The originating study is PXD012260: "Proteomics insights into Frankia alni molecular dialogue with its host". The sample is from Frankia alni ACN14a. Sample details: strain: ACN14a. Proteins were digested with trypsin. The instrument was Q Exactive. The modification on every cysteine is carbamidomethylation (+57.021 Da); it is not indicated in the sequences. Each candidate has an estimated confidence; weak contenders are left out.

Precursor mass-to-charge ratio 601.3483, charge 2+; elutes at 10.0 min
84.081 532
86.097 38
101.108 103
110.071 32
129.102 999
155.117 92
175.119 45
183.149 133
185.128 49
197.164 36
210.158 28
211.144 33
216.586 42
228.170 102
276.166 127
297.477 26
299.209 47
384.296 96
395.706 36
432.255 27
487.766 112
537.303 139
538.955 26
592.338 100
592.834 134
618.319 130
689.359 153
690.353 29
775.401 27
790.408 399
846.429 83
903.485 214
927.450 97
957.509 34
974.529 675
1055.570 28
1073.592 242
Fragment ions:
432.255 → y(3) +REK
618.319 → y(5) +GE
689.359 → y(6) +A
790.408 → y(7) +T
395.706 → y(7)++
903.485 → y(8) +L
974.529 → y(9) +A
487.766 → y(9)++
1073.592 → y(10) +V
537.303 → y(10)++
228.170 → b(2) +KV
299.209 → b(3) +A
1055.570 → b(10)
129.102 → y(1)-H2O
957.509 → y(9)-NH3
210.158 → b(2)-H2O
211.144 → b(2)-NH3
101.108 → a(1)
592.338 → prec-H2O++
592.834 → prec-NH3++
185.128 → internal AL
84.081 → Imm-K-NH3
86.097 → Imm-L/I
Peptide: KVALTAGEREK (prob. 99%)
Modifications: none; Error: -0.5 ppm; Bond coverage: 8 of 10; Protein's organism: Frankia alni